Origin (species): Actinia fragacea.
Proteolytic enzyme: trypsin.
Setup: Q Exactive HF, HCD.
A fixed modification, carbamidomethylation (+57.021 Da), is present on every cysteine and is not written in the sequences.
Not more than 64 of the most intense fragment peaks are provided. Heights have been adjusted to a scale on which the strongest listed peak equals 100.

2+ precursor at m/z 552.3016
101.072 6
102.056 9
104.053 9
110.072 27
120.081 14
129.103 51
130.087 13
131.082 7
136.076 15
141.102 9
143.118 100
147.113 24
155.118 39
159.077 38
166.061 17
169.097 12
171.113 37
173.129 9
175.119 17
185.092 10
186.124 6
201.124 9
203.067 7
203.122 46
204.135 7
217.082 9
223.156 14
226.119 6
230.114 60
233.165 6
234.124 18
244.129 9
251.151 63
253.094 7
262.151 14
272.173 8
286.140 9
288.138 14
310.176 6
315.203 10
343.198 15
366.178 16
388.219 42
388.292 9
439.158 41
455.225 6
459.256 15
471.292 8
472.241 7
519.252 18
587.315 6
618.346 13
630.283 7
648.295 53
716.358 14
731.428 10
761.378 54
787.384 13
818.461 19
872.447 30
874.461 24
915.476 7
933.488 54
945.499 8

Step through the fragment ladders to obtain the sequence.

Precursor (2+) at m/z 552.3016: neutral mass 1102.589 Da.

Beginning at water plus a proton (19.018), read the y ions from the C-terminus:
y1 147.113: +128.095 = K
y3 388.292: +241.179 = possibly K + L/I (order not shown)
y5 618.346: +230.054 = a gap consistent with D + D
y6 731.428: +113.082 = L/I
y7 818.461: +87.033 = S
y8 933.488: +115.027 = D
From the final y ion to the full peptide (MH+): 170.11 = possibly A + V, or G + L/I (order not shown)

b series | from N-terminus | start H+ (1.007):
b2 171.113: +170.106 = possibly A + V, or G + L/I (order not shown)
b3 286.140: +115.027 = D

Partial sequence: {170.106}DSL{230.054}{241.179}K. Any L could be I.

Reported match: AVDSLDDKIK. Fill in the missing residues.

170.106: AV, 170.106 by calculation
230.054: DD, 230.054 by calculation
241.179: KI, 241.179 by calculation
Peptide mass: 1102.587 Da (calculated).

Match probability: 99%
Marked peaks: 147.113: y1, 388.292: y3, 618.346: y5, 731.428: y6, 818.461: y7, 933.488: y8, 171.113: b2, 286.140: b3, 129.103: y1-H2O, 130.087: y1-NH3, 915.476: y8-H2O, 143.118: a2, 472.241: internal LDDK